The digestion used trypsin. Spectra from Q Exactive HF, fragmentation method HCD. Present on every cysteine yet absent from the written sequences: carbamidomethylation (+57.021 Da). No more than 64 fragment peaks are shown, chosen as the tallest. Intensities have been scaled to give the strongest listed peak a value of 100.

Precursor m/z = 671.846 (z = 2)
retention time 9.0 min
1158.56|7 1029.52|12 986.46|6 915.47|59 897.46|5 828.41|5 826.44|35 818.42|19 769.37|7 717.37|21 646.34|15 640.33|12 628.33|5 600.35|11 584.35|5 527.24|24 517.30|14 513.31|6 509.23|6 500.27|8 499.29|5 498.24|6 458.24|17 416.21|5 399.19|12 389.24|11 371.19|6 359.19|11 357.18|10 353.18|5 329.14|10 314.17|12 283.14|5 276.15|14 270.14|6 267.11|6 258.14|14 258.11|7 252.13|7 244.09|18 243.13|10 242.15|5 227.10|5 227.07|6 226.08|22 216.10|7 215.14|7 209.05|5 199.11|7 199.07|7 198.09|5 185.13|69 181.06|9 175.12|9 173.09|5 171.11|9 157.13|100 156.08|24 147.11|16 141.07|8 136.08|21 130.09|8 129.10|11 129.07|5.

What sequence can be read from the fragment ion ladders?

In neutral form, the 2+ precursor at m/z 671.846 has a mass of 1341.677 Da.

From a start of water plus a proton (19.018), the y ions read from the C-terminal end:
y1 147.11: +128.09 = K
y2 276.15: +129.04 = E
y3 389.24: +113.09 = L/I
y4 517.30: +128.06 = Q
y5 646.34: +129.04 = E
y6 717.37: +71.03 = A
y7 818.42: +101.05 = T
y8 915.47: +97.05 = P
y9 1029.52: +114.05 = N
y10 1158.56: +129.04 = E
Subtracting the last y ion from MH+: 184.12 = possibly A + L/I (order not shown)

b ladder, read from the N-terminal end, beginning with a proton (1.007):
b2 185.13: +184.12 = possibly A + L/I (order not shown)
b3 314.17: +129.04 = E

That gives <184.12>ENPTAEQLEK; these steps do not settle the rest. L is written for L/I.

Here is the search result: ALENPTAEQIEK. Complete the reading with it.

The gap of 184.12 is AL, calculated 184.121.
Calculated mass 1341.678 Da; observed 1341.677 Da.

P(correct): 99%
Annotated peaks: a2 = 157.13 | b2 = 185.13 | y8 = 915.47 | int(PTAEQ) = 527.24 | int(EN-H2O) = 226.08 | y6 = 717.37 | y7 = 818.42 | int(EN) = 244.09 | y8²⁺ = 458.24 | y1 = 147.11 | y5 = 646.34 | y2-H2O = 258.14 | y4 = 517.30 | y2 = 276.15 | int(PTAE) = 399.19 | b3 = 314.17 | y9 = 1029.52 | int(PTAEQI) = 640.33 | y1-H2O = 129.10 | y3 = 389.24 | y6²⁺ = 359.19 | int(AEQ) = 329.14 | int(LEN) = 357.18 | int(LE) = 243.13 | int(PT-CO) = 171.11 | y1-NH3 = 130.09 | y4-NH3 = 500.27 | int(LE-CO) = 215.14 | int(EN-CO) = 216.10 | int(PT) = 199.11 | y10 = 1158.56 | int(PTA-H2O) = 252.13 | int(EQI) = 371.19 | int(PTA) = 270.14 | int(TA) = 173.09 | y8-H2O = 897.46 | int(QI) = 242.15 | y5-H2O = 628.33 | int(EQI-H2O) = 353.18